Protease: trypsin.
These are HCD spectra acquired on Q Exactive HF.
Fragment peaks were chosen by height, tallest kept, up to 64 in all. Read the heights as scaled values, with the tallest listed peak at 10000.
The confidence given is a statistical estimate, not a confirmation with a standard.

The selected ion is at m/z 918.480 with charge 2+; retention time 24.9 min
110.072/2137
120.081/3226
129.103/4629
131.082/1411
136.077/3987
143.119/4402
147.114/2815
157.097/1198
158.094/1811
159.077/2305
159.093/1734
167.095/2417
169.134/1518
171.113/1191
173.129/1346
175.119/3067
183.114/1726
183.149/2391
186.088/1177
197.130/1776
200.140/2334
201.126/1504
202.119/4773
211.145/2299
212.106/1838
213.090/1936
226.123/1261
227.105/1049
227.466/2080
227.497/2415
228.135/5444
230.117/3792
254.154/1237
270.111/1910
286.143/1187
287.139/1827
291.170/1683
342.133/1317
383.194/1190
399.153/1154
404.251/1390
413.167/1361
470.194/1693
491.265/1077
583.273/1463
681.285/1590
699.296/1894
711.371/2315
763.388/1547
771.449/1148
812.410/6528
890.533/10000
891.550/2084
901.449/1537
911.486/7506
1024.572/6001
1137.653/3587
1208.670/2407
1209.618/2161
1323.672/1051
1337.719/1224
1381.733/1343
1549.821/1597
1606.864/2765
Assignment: (cam)-TAGPDEALIVTGSYLGSK
How sure: 85%
Next best: none close
Calculated monoisotopic mass: 1834.9313 Da | Bond coverage: 12 of 17
Assignments:
y1-H2O 129.103
a1 131.082
immonium Y 136.077
internal LG-CO 143.119
y1 147.114
b1 159.077
internal LG 171.113
internal VT-CO 173.129
internal VT-H2O 183.114
internal VT 201.126
a2 202.119
b2-H2O 212.106
b2 230.117
internal GPD 270.111
b3 287.139
y3 291.170
internal PDE 342.133
internal GPDE 399.153
y4 404.251
internal PDEA 413.167
b7-H2O 681.285
b7 699.296
y7 711.371
y8 812.410
y9 911.486
y10 1024.572
y11 1137.653
y13 1337.719
y15 1549.821
y16 1606.864